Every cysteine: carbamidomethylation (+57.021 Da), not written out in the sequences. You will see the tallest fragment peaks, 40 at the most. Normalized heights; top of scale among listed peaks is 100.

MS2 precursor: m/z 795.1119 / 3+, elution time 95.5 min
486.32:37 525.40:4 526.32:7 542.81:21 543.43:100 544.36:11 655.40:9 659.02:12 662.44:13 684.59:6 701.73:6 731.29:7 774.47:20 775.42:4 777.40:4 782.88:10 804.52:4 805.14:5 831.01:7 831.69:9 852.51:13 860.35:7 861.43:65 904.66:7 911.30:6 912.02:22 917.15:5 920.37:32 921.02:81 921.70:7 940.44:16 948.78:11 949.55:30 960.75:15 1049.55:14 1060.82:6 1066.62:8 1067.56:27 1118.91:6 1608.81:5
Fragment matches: 526.32 (y4-H2O) | 655.40 (y5-NH3) | 662.44 (b6 or b12^2+) | 805.14 (y13^2+) | 852.51 (y14-H2O^2+) | 861.43 (y14^2+) | 920.37 (b16^2+ or b8-H2O) | 1049.55 (b9-NH3) | 1060.82 (y8) | 1066.62 (b9) | 1608.81 (y13)
Top hit: LYDNVGLYKSVALFQQLRQK
Conf.: highly likely, 90%
Mods: none; Chemical formula: C110H175N29O30; Mass error: +3.3 ppm; Cleavages seen: 4 of 19; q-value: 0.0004; From protein: Deoxyribodipyrimidine photo-lyase, mitochondrial (PHR1, P05066); Location: 87-106; Organism: Saccharomyces cerevisiae; Measured neutral mass: 2382.314 Da

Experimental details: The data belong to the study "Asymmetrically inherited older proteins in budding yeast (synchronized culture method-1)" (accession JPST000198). The origin of the sample is Saccharomyces cerevisiae. The study looks for older proteins that are asymmetrically kept by budding yeast mother cells during division. Cells were synchronized in G1 with alpha-factor mating pheromone, then grown through one cycle while newly made proteins were labelled with a stable isotope amino acid. Mother and daughter cells were then separated and analysed in three datasets, each split into fractions. Sample conditions: material: mother cells; treatment: alpha-factor synchronization; time: one cell cycle after G1 release; fraction: fraction 3. Digestion protease: trypsin. Run on LTQ Orbitrap. Low-resolution MS/MS; allow 0.5 m/z on fragment masses.